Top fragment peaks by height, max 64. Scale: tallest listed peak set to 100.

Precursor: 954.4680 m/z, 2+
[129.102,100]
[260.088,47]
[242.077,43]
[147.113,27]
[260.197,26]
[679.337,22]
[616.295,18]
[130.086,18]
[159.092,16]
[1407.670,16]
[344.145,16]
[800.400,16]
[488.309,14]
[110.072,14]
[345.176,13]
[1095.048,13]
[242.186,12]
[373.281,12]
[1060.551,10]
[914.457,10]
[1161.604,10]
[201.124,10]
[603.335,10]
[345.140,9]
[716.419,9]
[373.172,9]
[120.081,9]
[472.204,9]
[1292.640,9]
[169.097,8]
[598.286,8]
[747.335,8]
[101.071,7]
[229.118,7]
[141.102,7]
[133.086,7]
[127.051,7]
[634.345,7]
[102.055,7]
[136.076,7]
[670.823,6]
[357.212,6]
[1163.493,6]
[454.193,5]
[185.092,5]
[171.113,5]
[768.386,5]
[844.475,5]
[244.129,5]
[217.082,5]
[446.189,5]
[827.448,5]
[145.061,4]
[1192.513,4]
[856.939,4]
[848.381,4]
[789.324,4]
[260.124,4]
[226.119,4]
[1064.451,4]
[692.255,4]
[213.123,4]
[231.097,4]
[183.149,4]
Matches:
- GSDLKDMTSEQLDDILK [0.99]
Modifications: none; Formula: C79H134N20O32S; Precursor error: +1.1 ppm; Share of listed intensity explained: 74%; Backbone bonds with an ion: 14 of 16; Protein match: Sodium/potassium-transporting ATPase subunit alpha-1 (ATP1A1, P05023); Location: 667-683; Observed mass: 1906.921 Da; Stretches of unproven order: G1-S2, S9-E10
Fragment annotation: 147.113 (y1), 260.197 (y2), 373.281 (y3), 488.309 (y4), 603.335 (y5), 716.419 (y6), 844.475 (y7), 1060.551 (y9), 1161.604 (y10), 1292.640 (y11), 1407.670 (y12), 768.386 (y13^2+), 145.061 (b2), 260.088 (b3), 373.172 (b4), 616.295 (b6), 747.335 (b7), 848.381 (b8), 1064.451 (b10), 1192.513 (b11), 129.102 (y1-H2O), 130.086 (y1-NH3), 242.186 (y2-H2O), 827.448 (y7-NH3), 127.051 (b2-H2O), 242.077 (b3-H2O), 598.286 (b6-H2O), 345.176 (a4), 201.124 (int(DL-CO)), 217.082 (int(SE)), 229.118 (int(DL)), 244.129 (int(KD)), 344.145 (int(LDD)), 345.140 (int(SEQ)), 357.212 (int(DLK)), 446.189 (int(TSEQ)), 472.204 (int(QLDD)), 101.071 (imm. Q), 102.055 (imm. E)

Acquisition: The biological source of the sample is Homo sapiens. Sample details: strain: EBV-transformed B-lymphoblastoid cell line; material: cells; medium: RPMI with 10% fetal calf serum; extract: HLA-DQ bound peptides, anti-DQ affinity purification and acid elution; method: nano-LC C18, Q Exactive data-dependent acquisition, positive mode. Dissociation method: HCD.